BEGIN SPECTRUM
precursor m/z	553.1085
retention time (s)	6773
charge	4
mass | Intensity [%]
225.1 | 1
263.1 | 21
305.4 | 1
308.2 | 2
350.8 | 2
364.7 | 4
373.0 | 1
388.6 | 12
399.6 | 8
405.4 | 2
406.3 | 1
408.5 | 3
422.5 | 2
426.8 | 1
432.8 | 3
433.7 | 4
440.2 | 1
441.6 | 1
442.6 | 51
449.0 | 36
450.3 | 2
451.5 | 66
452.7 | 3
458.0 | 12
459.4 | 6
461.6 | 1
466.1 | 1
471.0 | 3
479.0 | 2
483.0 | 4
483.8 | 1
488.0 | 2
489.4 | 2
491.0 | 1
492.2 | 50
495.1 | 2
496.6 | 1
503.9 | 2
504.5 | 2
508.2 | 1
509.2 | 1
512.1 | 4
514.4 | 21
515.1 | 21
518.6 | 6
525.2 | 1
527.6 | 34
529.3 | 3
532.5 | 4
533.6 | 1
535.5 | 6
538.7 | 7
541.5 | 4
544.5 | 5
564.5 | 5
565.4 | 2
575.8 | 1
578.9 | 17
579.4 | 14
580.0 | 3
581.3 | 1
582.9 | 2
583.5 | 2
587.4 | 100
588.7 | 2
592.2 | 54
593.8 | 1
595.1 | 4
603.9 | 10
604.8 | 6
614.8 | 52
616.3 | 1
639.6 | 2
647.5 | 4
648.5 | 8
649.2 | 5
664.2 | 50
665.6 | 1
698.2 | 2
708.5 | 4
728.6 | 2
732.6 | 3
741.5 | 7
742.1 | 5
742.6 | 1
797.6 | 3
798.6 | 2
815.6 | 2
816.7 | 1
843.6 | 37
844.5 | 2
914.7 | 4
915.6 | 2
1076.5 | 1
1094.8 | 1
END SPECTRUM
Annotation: 451.5 -> y1+ +K[TMTpro]; 442.6 -> y2++ +K[TMTpro]; 492.2 -> y3++ +V; 527.6 -> y4++ +A; 592.2 -> y5++ +E; 648.5 -> y6++ +L; 698.2 -> y7++ +V; 741.5 -> y8++ +S; 815.6 -> b5+; 914.7 -> b6+ +V; 458.0 -> b6++; 514.4 -> b7++ +L; 578.9 -> b8++ +E; 614.8 -> b9++ +A; 664.2 -> b10++ +V; 449.0 -> b6-H2O++; 587.4 -> a3+; 816.7 -> b5+ 13C; 915.6 -> b6+ 13C
Possible peptides:
1. [TMTpro]-VNPLSVLEAVK[TMTpro]K[TMTpro]: very high, 99%
Modifications: a TMTpro tag on the N-terminus, a TMTpro tag on K11 and a TMTpro tag on K12
Chemical formula: C83[13C]21H180N18[15N]6O26
Calculated mass: 2208.4027 Da
Mass error: +1.0 ppm
Intensity explained: 65%
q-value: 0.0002
Source protein: Peroxiredoxin-like 2A (Prxl2a, Q9CYH2)
Observed mass: 2208.405 Da

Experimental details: The sample was taken from Mus musculus. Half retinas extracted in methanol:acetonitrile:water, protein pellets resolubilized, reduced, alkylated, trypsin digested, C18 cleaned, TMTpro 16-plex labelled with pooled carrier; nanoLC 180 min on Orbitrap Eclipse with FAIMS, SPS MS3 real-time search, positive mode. The sample: material: retina; mixed conditions: nine mouse strains at 4, 12 and 18 months, both sexes, plus pooled carrier channel. Digestion was done with trypsin. Mass spectrometer: Orbitrap Eclipse. Fragmentation method: CID. Fragment masses are of low resolution, good to about 0.5 m/z.